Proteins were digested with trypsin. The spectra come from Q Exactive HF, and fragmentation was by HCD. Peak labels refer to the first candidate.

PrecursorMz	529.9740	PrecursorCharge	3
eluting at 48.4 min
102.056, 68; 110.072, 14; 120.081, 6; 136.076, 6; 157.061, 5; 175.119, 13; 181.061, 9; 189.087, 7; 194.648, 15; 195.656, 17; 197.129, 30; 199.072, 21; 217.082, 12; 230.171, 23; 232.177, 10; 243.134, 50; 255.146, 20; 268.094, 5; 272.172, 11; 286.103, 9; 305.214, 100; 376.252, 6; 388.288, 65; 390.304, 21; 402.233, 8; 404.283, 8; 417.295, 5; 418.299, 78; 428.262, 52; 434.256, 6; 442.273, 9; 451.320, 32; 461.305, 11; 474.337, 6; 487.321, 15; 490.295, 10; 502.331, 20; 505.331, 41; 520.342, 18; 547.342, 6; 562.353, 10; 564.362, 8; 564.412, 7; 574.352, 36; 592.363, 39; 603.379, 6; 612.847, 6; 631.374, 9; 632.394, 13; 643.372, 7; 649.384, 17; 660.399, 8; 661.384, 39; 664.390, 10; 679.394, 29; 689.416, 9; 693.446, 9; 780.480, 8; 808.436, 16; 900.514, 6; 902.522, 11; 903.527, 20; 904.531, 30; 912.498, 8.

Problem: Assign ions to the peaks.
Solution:
m/z 102.056: imm E
m/z 243.134: y2-H2O
m/z 305.214: whole tag
m/z 390.304: a1
m/z 418.299: b1
m/z 487.321: b2-H2O
m/z 505.331: b2
m/z 574.352: b3-H2O
m/z 592.363: b3
m/z 631.374: ESK(tmtpro)-H2O internal
m/z 649.384: ESK(tmtpro) internal
m/z 661.384: b4-H2O
m/z 664.390: b7^2+
m/z 679.394: b4
m/z 693.446: y3
m/z 780.480: y4
m/z 808.436: b5

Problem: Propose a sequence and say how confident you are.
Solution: (tmtpro)-ISSSESK(tmtpro)EL
How sure: firm, 99%

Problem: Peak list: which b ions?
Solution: b1, b2, b3, b4, b5 and b7.

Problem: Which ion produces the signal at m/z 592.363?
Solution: The peak at m/z 592.363 comes from b3, that is, the first 3 residues (ISS), charge 1+.

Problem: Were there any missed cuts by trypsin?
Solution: Cleavage did not occur after K7; the total is 1.